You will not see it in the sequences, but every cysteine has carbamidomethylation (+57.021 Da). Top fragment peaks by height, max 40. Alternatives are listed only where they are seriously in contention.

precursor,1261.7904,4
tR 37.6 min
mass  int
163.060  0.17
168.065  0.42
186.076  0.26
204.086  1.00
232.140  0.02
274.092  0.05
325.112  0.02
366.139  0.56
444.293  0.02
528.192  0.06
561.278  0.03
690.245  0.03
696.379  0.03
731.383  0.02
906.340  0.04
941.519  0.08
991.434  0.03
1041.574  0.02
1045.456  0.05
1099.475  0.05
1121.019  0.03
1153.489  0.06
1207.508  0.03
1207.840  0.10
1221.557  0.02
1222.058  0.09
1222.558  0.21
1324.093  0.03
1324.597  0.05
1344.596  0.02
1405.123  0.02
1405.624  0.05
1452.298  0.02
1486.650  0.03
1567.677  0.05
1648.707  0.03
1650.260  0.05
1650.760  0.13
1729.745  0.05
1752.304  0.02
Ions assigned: -
Proposed sequence: no confident match
Precursor neutral mass: 5043.132 Da

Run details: The digesting enzyme was trypsin. Method used for fragmentation: HCD.